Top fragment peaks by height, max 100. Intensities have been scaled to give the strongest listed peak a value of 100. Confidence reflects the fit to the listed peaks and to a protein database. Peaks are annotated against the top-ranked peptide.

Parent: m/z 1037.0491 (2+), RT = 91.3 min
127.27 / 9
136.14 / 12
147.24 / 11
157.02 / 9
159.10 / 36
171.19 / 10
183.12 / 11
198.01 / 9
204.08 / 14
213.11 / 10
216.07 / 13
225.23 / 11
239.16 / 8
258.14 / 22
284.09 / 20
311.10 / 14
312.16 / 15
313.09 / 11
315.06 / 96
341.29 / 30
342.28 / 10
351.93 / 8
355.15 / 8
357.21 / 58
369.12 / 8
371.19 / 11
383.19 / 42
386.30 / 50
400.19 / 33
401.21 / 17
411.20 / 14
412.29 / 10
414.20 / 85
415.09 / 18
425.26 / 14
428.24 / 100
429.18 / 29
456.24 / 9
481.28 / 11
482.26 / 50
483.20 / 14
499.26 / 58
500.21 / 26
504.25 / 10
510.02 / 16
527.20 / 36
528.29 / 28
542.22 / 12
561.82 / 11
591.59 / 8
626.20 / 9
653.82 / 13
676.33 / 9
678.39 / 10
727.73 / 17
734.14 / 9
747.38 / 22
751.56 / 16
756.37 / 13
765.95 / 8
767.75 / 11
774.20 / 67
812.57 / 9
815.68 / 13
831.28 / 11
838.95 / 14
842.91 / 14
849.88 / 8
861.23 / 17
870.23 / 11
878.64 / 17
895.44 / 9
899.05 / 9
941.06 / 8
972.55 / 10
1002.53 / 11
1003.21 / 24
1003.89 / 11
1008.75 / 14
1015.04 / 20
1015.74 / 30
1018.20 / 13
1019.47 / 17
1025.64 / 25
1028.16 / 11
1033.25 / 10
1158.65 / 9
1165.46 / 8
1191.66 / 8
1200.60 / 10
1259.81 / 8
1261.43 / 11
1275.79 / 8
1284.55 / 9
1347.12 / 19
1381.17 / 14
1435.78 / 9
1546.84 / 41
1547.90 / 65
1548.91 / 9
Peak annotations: 147.24 (y1) | 676.33 (y6) | 1546.84 (y15) | 774.20 (y15(2+)) | 171.19 (b2) | 357.21 (b3) | 428.24 (b4) | 527.20 (b5) | 1284.55 (b13) | 972.55 (y9-H2O) | 400.19 (a4) | 499.26 (a5) | 1028.16 (precursor-H2O(2+)) | 159.10 (Imm-W) | 429.18 (b4+i)
Assignment: IGWAVPATSSLNSIEDLATK, 90%
Mods: none
Formula: C92H149N23O31
Calculated mass: 2072.0790 Da
Matched intensity: 27%
Bond coverage: 7 of 19
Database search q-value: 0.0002
Observed mass: 2072.084 Da
Residues whose order the peaks leave open: I1-G2, P6-S13, E15-T19

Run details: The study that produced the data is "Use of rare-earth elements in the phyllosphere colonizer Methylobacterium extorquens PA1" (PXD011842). Organism(s): Methylorubrum extorquens PA1. Proteins were cut into peptides with trypsin. Acquisition details: instrument Orbitrap Fusion, fragmentation HCD. Fragment tolerance: 0.5 m/z.